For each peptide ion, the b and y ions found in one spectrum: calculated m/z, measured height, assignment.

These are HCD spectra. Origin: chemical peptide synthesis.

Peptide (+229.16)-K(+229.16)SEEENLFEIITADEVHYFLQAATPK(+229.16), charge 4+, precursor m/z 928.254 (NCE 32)
> 237.168  3.8 (y2++)
> 376.276  13.5 (y1)
> 402.255  3.8 (b3++)
> 466.776  5.8 (b4++)
> 473.328  92.3 (y2)
> 531.298  7.7 (b5++)
> 574.376  30.8 (y3)
> 588.319  23.1 (b6++)
> 644.861  48.1 (b7++)
> 645.413  38.5 (y4)
> 702.896  15.4 (y10++)
> 716.450  40.4 (y5)
> 718.395  34.6 (b8++)
> 752.430  3.8 (y11++)
> 782.917  100.0 (b9++)
> 815.097  59.6 (b17+++)
> 816.951  1.9 (y12++)
> 839.459  78.9 (b10++)
> 844.509  32.7 (y6)
> 869.451  59.6 (b18+++)
> 874.464  3.8 (y13++)
> 896.001  40.4 (b11++)
> 909.983  5.8 (y14++)
> 918.474  55.8 (b19+++)
> 946.524  15.4 (b12++)
> 956.169  28.9 (b20+++)
> 957.593  25.0 (y7)
> 960.507  15.4 (y15++)
> 982.043  3.8 (b13++)
> 998.855  38.5 (b21+++)
> 1017.049  11.5 (y16++)
> 1022.534  30.8 (b22+++)
> 1039.557  19.2 (b14++)
> 1046.213  7.7 (b23+++)
> 1061.588  1.9 (b5)
> 1073.591  7.7 (y17++)
> 1079.896  11.5 (b24+++)
> 1104.078  28.9 (b15++)
> 1138.112  13.5 (y18++)
> 1153.612  25.0 (b16++)
> 1211.646  9.6 (y19++)
> 1222.141  3.8 (b17++)
> 1267.725  15.4 (y9)
> 1288.715  3.8 (b7)
> 1303.673  3.8 (b18++)
> 1377.207  3.8 (b19++)
> 1404.784  5.8 (y10)
> 1433.749  3.8 (b20++)
> 1435.783  1.9 (b8)
> 1677.910  1.9 (b10)

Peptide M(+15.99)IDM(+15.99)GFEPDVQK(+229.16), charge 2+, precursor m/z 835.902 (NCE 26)
> 261.127  6.0 (b2)
> 376.154  10.0 (b3)
> 376.276  17.0 (y1)
> 504.334  15.0 (y2)
> 523.189  5.0 (b4)
> 580.211  4.0 (b5)
> 603.403  12.0 (y3)
> 648.329  1.0 (y9++)
> 705.842  3.0 (y10++)
> 718.430  5.0 (y4)
> 727.279  7.0 (b6)
> 815.482  100.0 (y5)
> 856.322  10.0 (b7)
> 944.525  27.0 (y6)
> 1091.593  6.0 (y7)
> 1148.615  18.0 (y8)
> 1167.470  1.0 (b10)
> 1295.650  5.0 (y9)
> 1410.677  5.0 (y10)

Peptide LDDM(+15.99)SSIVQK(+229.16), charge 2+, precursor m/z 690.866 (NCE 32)
> 229.118  4.0 (b2)
> 344.145  17.0 (b3)
> 376.276  49.0 (y1)
> 491.181  10.0 (b4)
> 504.334  70.0 (y2)
> 578.213  3.0 (b5)
> 603.403  100.0 (y3)
> 665.245  5.0 (b6)
> 716.487  32.0 (y4)
> 803.519  28.0 (y5)
> 890.551  30.0 (y6)
> 1037.586  2.0 (y7)
> 1152.613  3.0 (y8)

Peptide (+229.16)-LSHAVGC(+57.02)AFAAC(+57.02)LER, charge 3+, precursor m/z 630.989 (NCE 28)
> 175.119  9.0 (y1)
> 284.176  63.0 (b3++)
> 304.162  3.0 (y2)
> 319.695  100.0 (b4++)
> 343.254  2.0 (b1)
> 360.179  1.0 (y6++)
> 369.229  42.0 (b5++)
> 397.740  32.0 (b6++)
> 417.246  4.0 (y3)
> 430.286  5.0 (b2)
> 433.713  3.0 (y7++)
> 469.232  3.0 (y8++)
> 477.755  48.0 (b7++)
> 513.274  58.0 (b8++)
> 549.247  3.0 (y9++)
> 567.345  23.0 (b3)
> 577.276  14.0 (y4)
> 577.758  2.0 (y10++)
> 586.808  26.0 (b9++)
> 622.326  20.0 (b10++)
> 627.292  2.0 (y11++)
> 638.382  23.0 (b4)
> 648.313  35.0 (y5)
> 657.845  6.0 (b11++)
> 662.810  2.0 (y12++)
> 719.350  49.0 (y6)
> 737.451  10.0 (b5)
> 737.860  3.0 (b12++)
> 794.472  6.0 (b6)
> 858.924  1.0 (b14++)
> 866.419  44.0 (y7)
> 937.456  25.0 (y8)
> 954.503  2.0 (b7)
> 1025.540  3.0 (b8)
> 1097.487  11.0 (y9)
> 1154.508  46.0 (y10)
> 1253.577  9.0 (y11)
> 1324.614  1.0 (y12)

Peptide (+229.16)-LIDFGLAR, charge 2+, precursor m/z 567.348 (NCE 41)
> 175.119  56.0 (y1)
> 246.156  6.0 (y2)
> 343.254  33.0 (b1)
> 359.240  3.0 (y3)
> 416.262  6.0 (y4)
> 456.338  12.0 (b2)
> 563.330  100.0 (y5)
> 571.365  71.0 (b3)
> 678.357  12.0 (y6)
> 718.434  16.0 (b4)
> 775.455  63.0 (b5)
> 791.441  16.0 (y7)
> 888.539  13.0 (b6)

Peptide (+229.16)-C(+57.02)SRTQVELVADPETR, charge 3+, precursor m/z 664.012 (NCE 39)
> 175.119  33.0 (y1)
> 276.167  59.0 (y2)
> 317.171  3.0 (b3++)
> 367.694  2.0 (b4++)
> 390.201  6.0 (b1)
> 405.209  2.0 (y3)
> 431.724  7.0 (b5++)
> 477.233  4.0 (b2)
> 481.258  4.0 (b6++)
> 502.262  100.0 (y4)
> 545.779  46.0 (b7++)
> 602.321  21.0 (b8++)
> 633.334  1.0 (b3)
> 651.856  10.0 (b9++)
> 687.374  8.0 (b10++)
> 734.382  4.0 (b4)
> 744.888  19.0 (b11++)
> 787.394  4.0 (y7)
> 862.440  2.0 (b5)
> 900.479  3.0 (y8)
> 908.459  2.0 (b14++)
> 1029.521  3.0 (y9)
> 1090.551  11.0 (b7)
> 1128.589  2.0 (y10)
> 1203.635  4.0 (b8)
> 1488.768  2.0 (b11)

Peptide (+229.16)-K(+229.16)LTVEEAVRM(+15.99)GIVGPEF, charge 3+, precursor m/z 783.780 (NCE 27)
> 166.086  23.6 (y1)
> 294.218  6.9 (b1++)
> 295.129  2.8 (y2)
> 350.760  8.3 (b2++)
> 392.182  58.3 (y3)
> 401.284  23.6 (b3++)
> 449.203  69.4 (y4)
> 450.818  16.7 (b4++)
> 515.339  22.2 (b5++)
> 548.271  20.8 (y5)
> 579.860  27.8 (b6++)
> 587.428  5.6 (b1)
> 615.379  25.0 (b7++)
> 664.913  13.9 (b8++)
> 742.964  20.8 (b9++)
> 816.481  5.6 (b10++)
> 844.992  9.7 (b11++)
> 901.534  68.0 (b12++)
> 951.068  100.0 (b13++)
> 979.579  56.9 (b14++)
> 1021.514  5.6 (y9)
> 1092.627  11.1 (b16++)
> 1191.619  4.2 (y11)

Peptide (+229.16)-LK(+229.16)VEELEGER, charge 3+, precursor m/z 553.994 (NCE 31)
> 175.119  43.0 (y1)
> 343.254  8.0 (b1)
> 350.760  15.0 (b2++)
> 361.183  37.0 (y3)
> 400.294  12.0 (b3++)
> 464.815  24.0 (b4++)
> 529.337  44.0 (b5++)
> 585.879  27.0 (b6++)
> 603.310  15.0 (y5)
> 650.400  90.0 (b7++)
> 659.364  24.0 (y9++)
> 678.911  37.0 (b8++)
> 732.352  9.0 (y6)
> 743.432  100.0 (b9++)
> 861.395  7.0 (y7)
> 960.463  7.0 (y8)

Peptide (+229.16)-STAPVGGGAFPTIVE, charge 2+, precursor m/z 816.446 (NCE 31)
> 148.060  5.0 (y1)
> 247.129  16.0 (y2)
> 317.202  1.0 (b1)
> 360.213  3.0 (y3)
> 418.250  2.0 (b2)
> 489.287  20.0 (b3)
> 558.313  34.0 (y5)
> 685.408  17.0 (b5)
> 705.382  5.0 (y6)
> 742.430  8.0 (b6)
> 799.451  6.0 (b7)
> 856.473  13.0 (b8)
> 927.510  74.0 (b9)
> 1074.578  100.0 (b10)
> 1272.679  6.0 (b12)
> 1385.763  2.0 (b13)

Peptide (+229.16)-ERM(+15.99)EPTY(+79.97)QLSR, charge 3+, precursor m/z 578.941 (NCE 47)
> 175.119  100.0 (y1)
> 258.161  68.0 (b2++)
> 262.151  52.0 (y2)
> 359.213  37.0 (b1)
> 375.235  26.0 (y3)
> 396.200  5.0 (b4++)
> 472.716  9.0 (y7++)
> 503.294  25.0 (y4)
> 515.314  8.0 (b2)
> 746.323  29.0 (y5)
> 847.371  20.0 (y6)
> 944.424  48.0 (y7)
> 1073.466  4.0 (y8)

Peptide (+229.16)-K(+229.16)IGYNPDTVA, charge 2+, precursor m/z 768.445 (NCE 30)
> 189.123  3.0 (y2)
> 502.251  9.0 (y5)
> 517.824  40.0 (b5++)
> 566.350  7.0 (b6++)
> 587.428  7.0 (b1)
> 623.863  100.0 (b7++)
> 674.387  71.0 (b8++)
> 700.512  3.0 (b2)
> 723.922  25.0 (b9++)
> 757.534  3.0 (b3)
> 920.597  4.0 (b4)
> 1034.640  16.0 (b5)
> 1246.720  3.0 (b7)
> 1347.767  1.0 (b8)

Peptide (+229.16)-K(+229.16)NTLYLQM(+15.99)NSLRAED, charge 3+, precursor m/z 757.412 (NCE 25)
> 401.763  25.0 (b3++)
> 458.305  75.0 (b4++)
> 539.837  100.0 (b5++)
> 596.379  100.0 (b6++)
> 660.408  50.0 (b7++)